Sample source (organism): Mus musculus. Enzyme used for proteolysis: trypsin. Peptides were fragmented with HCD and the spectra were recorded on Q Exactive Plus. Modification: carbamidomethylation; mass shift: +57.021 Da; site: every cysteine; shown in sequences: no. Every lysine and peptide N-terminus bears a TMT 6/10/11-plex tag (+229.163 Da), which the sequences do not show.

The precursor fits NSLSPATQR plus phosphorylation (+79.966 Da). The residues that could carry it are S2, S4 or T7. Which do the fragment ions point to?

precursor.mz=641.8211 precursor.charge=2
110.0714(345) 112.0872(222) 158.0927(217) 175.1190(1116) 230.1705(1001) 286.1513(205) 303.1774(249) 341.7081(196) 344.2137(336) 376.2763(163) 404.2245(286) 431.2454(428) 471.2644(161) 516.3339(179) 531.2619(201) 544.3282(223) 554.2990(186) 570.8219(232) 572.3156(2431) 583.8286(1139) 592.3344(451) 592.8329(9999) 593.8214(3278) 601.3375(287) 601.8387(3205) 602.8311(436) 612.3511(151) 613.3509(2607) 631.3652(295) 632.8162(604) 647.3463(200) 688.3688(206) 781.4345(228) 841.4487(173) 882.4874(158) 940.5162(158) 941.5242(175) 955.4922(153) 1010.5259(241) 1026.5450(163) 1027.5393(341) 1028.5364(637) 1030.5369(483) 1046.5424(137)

A modification at S4 accounts for b2 at 431.2454 and b3 at 544.3282, whereas one at S2 does not. When tested against y3 at 404.2245 and y5 at 572.3156, the placement at S4 holds and the placement at T7 does not. The modification is located at S4, i.e. NSLS[+79.9663]PATQR.

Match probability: 99%
Labelled peaks: 175.1190 is y1; 303.1774 is y2; 404.2245 is y3; 572.3156 is y5; 344.2137 is b1; 431.2454 is b2; 544.3282 is b3; 158.0927 is y1-NH3; 286.1513 is y2-NH3; 554.2990 is y5-H2O; 841.4487 is y8-H3PO4; 613.3509 is b4-H3PO4; 781.4345 is b6-H3PO4; 882.4874 is b7-H3PO4; 516.3339 is a3; 592.8329 is p-H3PO4++; 632.8162 is p-H2O++; 112.0872 is immonium R-NH3; 230.1705 is whole tag